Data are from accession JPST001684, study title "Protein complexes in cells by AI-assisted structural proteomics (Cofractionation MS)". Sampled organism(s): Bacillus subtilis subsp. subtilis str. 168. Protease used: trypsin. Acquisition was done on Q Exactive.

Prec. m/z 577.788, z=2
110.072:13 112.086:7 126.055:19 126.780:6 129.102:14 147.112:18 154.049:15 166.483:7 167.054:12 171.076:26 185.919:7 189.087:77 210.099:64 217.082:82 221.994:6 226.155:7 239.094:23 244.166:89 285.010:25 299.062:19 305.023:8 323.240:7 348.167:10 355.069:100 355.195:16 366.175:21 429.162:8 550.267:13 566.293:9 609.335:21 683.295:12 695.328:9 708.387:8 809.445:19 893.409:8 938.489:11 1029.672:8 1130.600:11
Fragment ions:
147.112	y1 +K
244.166	y2 +P
609.335	y5 +HVE
809.445	y7 +TV
938.489	y8 +E
217.082	b2 +SE
683.295	b6
129.102	y1-H2O
226.155	y2-H2O
355.195	y3-H2O
429.162	b4-H2O
893.409	b8-H2O
189.087	a2
348.167	internal HVE-H2O
366.175	internal HVE
110.072	immonium H
Best match: SEETVHVEPK
Estimated confidence: 0.99
Other candidates: none
Modifications: none
Monoisotopic mass: 1153.5615 Da
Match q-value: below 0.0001
Taxon: Bacillus subtilis
Precursor neutral mass: 1153.561 Da
Order taken from the database: S1-E2, T4-V5, V7-E8